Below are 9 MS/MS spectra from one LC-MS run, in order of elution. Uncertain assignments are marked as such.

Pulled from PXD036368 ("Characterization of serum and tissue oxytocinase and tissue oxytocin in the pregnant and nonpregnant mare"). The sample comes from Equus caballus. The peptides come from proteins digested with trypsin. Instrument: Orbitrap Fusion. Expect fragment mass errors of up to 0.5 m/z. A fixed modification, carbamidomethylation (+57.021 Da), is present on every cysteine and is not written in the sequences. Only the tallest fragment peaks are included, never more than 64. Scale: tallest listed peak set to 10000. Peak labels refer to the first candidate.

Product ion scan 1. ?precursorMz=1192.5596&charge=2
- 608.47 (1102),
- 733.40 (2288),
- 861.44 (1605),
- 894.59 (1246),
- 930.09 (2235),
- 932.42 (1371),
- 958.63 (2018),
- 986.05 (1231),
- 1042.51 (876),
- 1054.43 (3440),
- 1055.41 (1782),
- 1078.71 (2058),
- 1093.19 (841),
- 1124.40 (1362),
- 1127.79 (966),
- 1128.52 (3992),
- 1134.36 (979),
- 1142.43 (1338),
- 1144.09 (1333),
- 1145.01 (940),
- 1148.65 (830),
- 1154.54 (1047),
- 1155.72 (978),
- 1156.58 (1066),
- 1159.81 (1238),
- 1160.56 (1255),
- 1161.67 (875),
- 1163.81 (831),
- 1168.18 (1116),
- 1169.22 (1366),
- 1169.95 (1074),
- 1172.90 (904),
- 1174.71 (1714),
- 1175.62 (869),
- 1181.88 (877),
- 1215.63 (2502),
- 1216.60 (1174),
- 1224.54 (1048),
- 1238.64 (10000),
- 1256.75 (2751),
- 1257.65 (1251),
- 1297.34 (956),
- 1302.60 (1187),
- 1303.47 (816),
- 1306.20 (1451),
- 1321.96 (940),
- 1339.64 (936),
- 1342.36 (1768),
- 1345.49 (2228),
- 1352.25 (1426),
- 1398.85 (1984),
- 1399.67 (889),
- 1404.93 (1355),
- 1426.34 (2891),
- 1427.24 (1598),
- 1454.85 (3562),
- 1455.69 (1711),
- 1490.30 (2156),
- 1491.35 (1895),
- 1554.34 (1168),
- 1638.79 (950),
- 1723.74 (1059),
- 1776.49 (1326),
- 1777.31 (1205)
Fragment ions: no assignments
Suggested sequence: unidentified

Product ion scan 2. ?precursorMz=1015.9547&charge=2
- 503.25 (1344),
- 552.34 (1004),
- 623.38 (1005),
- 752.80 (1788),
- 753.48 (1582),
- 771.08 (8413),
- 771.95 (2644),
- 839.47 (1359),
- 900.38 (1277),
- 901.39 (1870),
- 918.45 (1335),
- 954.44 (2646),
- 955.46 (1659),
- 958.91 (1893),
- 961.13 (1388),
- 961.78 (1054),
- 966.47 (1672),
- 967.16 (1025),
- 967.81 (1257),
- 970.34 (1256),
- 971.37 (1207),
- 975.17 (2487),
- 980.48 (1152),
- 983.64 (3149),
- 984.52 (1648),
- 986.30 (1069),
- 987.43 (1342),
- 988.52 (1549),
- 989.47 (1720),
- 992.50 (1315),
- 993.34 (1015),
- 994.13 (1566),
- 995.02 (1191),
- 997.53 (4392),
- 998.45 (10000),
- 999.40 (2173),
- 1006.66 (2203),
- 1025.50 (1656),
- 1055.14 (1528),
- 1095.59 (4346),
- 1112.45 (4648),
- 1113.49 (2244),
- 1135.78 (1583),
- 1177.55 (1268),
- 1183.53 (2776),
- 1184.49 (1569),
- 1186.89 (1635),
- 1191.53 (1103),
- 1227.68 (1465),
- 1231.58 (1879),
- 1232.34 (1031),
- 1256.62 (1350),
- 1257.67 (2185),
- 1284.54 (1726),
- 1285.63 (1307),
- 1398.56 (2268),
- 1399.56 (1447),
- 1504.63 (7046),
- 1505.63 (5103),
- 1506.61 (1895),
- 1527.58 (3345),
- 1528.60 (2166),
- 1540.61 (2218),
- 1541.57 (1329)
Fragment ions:
y4: 552.34
y5: 623.38
y7: 839.47
y8: 954.44
y9: 1025.50
y10: 1112.45
y11: 1183.53
y12: 1284.54
y13: 1398.56
y14: 1527.58
b5: 503.25
b9: 918.45
b12: 1191.53
b9-H2O: 900.38
b9-NH3: 901.39
b10-H2O: 987.43
parent-H2O++: 1006.66
y8 isotope: 955.46
y10 isotope: 1113.49
y11 isotope: 1184.49
y12 isotope: 1285.63
y13 isotope: 1399.56
y14 isotope: 1528.60
Suggested sequence: M[Oxidation]AANVENTASADSEAYIEK isolated at M+1
Estimated confidence: confident, 99%
Other contenders: none in contention

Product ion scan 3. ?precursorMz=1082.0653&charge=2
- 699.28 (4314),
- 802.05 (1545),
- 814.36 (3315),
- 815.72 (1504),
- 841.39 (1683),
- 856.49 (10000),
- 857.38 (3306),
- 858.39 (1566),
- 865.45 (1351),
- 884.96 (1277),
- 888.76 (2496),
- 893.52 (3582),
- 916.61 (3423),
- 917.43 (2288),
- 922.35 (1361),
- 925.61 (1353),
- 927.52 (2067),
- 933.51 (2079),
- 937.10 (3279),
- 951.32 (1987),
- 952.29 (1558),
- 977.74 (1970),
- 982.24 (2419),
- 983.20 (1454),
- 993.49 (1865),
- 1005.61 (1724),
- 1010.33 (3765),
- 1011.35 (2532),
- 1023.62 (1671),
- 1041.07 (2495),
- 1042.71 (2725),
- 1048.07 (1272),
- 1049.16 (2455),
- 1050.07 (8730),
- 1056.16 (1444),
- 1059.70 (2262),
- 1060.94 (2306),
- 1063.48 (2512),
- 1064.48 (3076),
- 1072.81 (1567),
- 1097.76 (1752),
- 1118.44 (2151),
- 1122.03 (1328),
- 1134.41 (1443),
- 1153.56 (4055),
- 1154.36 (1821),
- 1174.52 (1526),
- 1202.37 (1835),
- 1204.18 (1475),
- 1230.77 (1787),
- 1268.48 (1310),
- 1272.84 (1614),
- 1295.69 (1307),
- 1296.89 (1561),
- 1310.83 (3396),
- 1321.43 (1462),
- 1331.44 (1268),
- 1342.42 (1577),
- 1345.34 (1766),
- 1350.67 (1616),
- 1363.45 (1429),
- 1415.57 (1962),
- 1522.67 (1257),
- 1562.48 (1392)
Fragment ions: no assignments
Suggested sequence: no peptide assigned

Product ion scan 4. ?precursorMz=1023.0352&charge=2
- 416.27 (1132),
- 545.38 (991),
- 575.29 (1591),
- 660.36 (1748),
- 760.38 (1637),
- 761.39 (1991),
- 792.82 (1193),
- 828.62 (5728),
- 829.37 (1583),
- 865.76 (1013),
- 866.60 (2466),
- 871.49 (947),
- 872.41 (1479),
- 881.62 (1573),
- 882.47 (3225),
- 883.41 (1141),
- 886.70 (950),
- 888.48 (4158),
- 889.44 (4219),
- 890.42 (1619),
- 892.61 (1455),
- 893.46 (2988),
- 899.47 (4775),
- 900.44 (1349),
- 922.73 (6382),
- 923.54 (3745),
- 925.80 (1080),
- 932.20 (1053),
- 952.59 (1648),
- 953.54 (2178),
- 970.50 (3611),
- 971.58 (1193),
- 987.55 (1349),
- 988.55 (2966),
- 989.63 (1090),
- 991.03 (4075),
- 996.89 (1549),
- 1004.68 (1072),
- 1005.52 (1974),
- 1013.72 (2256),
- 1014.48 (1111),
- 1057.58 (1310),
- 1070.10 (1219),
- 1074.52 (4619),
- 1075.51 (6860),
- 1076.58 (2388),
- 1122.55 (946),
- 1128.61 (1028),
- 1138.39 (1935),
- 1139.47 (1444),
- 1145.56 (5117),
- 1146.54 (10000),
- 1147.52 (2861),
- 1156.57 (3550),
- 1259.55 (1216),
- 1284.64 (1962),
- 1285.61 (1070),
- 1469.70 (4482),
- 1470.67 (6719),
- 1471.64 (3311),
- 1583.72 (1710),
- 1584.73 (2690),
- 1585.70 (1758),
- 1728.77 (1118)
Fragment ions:
y4: 416.27
y5: 545.38
y6: 660.36
y7: 761.39
y8: 889.44
y9: 988.55
y10: 1075.51
y11: 1146.54
y12: 1259.55
y14: 1470.67
y15: 1584.73
y15++: 792.82
y16++: 866.60
b5: 575.29
b8: 899.47
b9: 970.50
b10: 1057.58
b11: 1156.57
b12: 1284.64
b16: 1728.77
y8-NH3: 872.41
b8-NH3: 882.47
b9-NH3: 953.54
a8: 871.49
a11 or y11-H2O: 1128.61
b8-NH3 isotope: 883.41
y8 isotope: 890.42
b8 isotope: 900.44
b9 isotope: 971.58
y9 isotope: 989.63
y10 isotope: 1076.58
y11 isotope: 1147.52
b12 isotope: 1285.61
y14 isotope: 1471.64
y15 isotope: 1585.70
Suggested sequence: TVLM[Oxidation]NPNIASVQTN[Deamidated]EVGIK
Estimated confidence: confident, 98%
Other contenders: none in contention

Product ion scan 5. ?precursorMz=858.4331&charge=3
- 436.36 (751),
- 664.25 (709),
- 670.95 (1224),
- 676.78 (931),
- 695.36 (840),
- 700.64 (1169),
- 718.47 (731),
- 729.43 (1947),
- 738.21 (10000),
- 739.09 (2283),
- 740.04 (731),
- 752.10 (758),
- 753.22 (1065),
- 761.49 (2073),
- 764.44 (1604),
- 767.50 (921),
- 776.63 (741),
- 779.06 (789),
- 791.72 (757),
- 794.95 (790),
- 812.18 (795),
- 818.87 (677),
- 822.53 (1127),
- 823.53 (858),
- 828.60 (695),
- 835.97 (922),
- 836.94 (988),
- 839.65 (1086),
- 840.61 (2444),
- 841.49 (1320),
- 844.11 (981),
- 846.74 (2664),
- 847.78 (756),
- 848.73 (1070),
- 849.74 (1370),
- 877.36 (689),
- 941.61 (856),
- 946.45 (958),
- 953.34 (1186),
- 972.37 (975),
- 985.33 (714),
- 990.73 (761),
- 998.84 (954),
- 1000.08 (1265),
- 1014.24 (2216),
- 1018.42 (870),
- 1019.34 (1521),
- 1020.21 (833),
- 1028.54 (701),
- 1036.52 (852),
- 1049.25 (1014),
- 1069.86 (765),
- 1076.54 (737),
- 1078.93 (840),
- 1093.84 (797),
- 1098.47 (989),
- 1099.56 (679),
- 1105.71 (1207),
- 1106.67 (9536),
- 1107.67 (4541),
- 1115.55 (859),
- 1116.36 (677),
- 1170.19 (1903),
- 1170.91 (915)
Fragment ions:
y8: 1028.54
y9: 1115.55
y13++: 738.21
b18++: 998.84
b19++: 1049.25
b20++: 1105.71
b21++: 1170.19
b16-H2O++: 844.11
y9-NH3 or b10: 1098.47
y9 isotope: 1116.36
Suggested sequence: GM[Oxidation]IRPLSTLIGSSQSCQYTLESK isolated at M+1
Estimated confidence: possible, 40%
Other contenders: GMIRP[Oxidation]LSTLIGSSQSCQYTLESK isolated at M+1 (unlikely, 5%)
The fragments leave the site open.

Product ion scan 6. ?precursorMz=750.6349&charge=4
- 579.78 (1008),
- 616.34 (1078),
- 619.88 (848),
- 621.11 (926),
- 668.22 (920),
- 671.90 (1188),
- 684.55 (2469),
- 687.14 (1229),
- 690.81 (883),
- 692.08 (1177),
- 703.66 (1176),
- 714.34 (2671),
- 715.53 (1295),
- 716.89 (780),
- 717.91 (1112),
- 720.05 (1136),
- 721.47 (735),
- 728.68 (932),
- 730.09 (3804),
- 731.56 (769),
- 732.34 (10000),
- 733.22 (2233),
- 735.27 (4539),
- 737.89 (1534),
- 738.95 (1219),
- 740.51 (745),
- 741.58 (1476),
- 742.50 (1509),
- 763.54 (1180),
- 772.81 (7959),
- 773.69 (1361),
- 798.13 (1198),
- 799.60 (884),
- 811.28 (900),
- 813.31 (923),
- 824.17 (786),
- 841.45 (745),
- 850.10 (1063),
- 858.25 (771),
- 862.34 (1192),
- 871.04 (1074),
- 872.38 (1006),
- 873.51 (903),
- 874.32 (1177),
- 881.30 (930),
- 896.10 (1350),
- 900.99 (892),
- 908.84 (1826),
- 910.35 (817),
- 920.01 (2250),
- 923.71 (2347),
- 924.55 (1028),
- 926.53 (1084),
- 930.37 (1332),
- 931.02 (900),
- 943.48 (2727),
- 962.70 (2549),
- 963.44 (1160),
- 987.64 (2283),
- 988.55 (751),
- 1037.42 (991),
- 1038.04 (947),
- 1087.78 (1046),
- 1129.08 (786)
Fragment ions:
y13++: 799.60
y14++: 850.10
y15++: 923.71
y16++: 987.64
y19++: 1129.08
b8: 742.50
b9: 813.31
b10: 926.53
Suggested sequence: IGADGTQVAIVQFTDDPRTEFKLDAYK isolated at M+1
Estimated confidence: confident, 99%
Other contenders: none in contention

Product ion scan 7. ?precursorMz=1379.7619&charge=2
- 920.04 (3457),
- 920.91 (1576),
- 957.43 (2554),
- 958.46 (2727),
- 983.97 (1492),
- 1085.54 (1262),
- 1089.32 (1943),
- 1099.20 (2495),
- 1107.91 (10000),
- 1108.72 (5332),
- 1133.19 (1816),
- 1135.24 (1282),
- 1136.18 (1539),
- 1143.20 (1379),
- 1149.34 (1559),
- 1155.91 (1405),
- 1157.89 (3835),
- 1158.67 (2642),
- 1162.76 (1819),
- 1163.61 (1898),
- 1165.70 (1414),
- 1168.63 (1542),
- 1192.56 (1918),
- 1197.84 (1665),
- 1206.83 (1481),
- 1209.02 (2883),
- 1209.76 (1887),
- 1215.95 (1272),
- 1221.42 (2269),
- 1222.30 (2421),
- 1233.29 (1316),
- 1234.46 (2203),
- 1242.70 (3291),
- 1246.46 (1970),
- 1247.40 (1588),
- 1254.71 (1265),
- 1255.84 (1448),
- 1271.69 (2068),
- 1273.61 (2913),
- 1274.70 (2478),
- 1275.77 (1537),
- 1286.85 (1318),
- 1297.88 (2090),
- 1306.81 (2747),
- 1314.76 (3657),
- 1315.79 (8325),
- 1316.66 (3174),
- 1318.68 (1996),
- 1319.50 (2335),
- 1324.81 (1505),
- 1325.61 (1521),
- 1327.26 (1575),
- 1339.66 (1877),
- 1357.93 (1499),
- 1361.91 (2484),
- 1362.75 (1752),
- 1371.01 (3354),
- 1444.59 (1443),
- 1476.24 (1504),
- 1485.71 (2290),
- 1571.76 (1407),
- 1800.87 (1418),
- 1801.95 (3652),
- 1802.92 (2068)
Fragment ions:
y12: 1085.54
y14: 1273.61
y19: 1800.87
y22++: 1107.91
b8: 957.43
b11: 1314.76
b14: 1571.76
y13-H2O: 1168.63
parent-NH3++: 1371.01
y14 isotope: 1274.70
Suggested sequence: VLESDRKEPLFGISTGNLITGLAAGAK isolated at M+1
Estimated confidence: unlikely, 20%
Other contenders: VLESDRKEPLFGISTGN[Deamidated]LITGLAAGAK (unlikely, 5%)
A deamidated peptide is hard to tell from a heavier isotope of the unmodified one.

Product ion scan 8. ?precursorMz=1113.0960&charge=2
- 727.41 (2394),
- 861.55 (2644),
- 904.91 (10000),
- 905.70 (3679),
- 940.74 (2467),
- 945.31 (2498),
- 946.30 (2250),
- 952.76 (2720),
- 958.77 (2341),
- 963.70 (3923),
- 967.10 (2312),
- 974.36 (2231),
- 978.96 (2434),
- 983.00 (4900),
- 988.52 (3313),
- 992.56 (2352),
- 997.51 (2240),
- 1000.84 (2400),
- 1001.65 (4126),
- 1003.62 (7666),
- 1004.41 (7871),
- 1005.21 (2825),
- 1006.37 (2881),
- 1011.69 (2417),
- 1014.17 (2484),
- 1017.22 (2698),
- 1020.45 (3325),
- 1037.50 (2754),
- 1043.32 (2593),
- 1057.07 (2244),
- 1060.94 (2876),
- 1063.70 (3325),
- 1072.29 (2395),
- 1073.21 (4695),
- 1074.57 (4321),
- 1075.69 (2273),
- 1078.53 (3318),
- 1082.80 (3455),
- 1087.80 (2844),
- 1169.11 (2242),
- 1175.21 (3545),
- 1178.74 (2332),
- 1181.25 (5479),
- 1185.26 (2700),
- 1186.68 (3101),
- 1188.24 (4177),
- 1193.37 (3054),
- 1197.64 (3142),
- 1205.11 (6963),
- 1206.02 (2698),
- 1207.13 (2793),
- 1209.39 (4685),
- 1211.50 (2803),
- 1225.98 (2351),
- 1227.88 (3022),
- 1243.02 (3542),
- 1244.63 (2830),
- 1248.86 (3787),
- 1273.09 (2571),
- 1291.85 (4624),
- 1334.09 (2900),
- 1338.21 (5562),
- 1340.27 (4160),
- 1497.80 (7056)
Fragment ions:
y12: 1074.57
y16: 1497.80
b8: 727.41
y12 isotope: 1075.69
Suggested sequence: LGGSSDPLPQVVGLTASVGVGDAK isolated at M+1
Estimated confidence: unlikely, 25%
Other contenders: none in contention

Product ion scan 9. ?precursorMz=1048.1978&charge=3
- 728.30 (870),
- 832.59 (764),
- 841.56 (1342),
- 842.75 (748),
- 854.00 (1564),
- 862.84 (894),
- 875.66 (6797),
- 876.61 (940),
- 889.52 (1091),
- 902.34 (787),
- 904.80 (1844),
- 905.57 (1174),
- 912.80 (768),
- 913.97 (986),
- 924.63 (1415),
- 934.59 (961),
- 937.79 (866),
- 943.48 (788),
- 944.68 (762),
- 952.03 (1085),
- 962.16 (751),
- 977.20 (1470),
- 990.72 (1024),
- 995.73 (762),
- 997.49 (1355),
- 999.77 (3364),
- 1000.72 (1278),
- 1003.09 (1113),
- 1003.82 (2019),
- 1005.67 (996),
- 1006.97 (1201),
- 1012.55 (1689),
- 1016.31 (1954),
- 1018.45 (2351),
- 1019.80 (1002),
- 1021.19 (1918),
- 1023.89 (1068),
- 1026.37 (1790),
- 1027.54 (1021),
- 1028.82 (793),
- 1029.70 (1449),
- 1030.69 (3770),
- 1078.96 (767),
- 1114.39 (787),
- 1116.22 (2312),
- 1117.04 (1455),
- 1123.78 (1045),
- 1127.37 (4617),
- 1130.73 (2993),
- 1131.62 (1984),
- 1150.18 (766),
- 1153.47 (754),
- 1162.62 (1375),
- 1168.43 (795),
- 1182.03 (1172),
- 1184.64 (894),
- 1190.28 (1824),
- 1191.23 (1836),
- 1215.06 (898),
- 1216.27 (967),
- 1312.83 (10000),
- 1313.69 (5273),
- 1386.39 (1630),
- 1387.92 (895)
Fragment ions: no assignments
Suggested sequence: unknown